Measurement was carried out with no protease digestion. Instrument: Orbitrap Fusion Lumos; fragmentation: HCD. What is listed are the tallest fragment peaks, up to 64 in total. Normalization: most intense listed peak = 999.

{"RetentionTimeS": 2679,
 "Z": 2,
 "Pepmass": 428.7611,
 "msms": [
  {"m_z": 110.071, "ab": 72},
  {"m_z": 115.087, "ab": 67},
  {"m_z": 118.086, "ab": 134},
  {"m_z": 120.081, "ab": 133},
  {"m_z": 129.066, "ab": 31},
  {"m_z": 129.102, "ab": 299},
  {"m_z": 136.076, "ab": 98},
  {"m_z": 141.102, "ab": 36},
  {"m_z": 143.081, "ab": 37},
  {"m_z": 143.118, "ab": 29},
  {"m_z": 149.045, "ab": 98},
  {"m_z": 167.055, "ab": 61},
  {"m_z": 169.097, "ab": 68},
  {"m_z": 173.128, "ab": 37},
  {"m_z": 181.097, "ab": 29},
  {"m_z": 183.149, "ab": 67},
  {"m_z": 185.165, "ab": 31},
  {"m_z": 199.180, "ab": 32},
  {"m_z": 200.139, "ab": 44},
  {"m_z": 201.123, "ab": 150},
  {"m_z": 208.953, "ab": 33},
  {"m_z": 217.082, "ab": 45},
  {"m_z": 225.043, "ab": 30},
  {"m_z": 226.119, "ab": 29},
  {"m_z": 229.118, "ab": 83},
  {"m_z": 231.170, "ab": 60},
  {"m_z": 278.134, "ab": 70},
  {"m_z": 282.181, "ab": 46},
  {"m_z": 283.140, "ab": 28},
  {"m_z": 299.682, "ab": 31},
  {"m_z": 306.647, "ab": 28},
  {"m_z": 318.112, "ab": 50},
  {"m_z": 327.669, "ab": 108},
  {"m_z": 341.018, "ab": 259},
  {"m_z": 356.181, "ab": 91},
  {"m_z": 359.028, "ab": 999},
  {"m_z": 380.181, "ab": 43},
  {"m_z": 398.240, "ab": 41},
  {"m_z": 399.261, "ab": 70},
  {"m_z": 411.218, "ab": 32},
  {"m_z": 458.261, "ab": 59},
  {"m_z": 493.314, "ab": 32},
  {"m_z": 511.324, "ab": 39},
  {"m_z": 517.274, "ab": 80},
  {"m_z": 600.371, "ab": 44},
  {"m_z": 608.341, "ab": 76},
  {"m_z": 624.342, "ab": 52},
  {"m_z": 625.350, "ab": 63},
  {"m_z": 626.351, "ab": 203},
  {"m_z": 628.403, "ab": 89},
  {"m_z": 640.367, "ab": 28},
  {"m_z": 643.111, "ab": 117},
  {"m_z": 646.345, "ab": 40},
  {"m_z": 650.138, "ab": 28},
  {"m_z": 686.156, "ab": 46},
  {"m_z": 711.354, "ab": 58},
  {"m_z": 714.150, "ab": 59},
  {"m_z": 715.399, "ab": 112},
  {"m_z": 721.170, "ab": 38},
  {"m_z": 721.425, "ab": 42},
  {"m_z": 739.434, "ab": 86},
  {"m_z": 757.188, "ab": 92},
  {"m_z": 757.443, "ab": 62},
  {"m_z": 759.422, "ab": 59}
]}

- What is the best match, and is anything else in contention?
    VEKTPALV (prob. 99%)

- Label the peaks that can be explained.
  118.09	y1
201.12	a2
229.12	b2
231.17	y2
282.18	int PAL
398.24	int KTPA
399.26	y4
458.26	b4
608.34	b6-18
626.35	b6
628.40	y6
721.43	b7-18
739.43	b7
757.44	y7

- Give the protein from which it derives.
  ATP synthase subunit g 2, mitochondrial (ATP5MGL, Q7Z4Y8), residues 9 to 16 (other genes whose proteins hold it: 1).

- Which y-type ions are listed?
  y1, y2, y4, y6 and y7.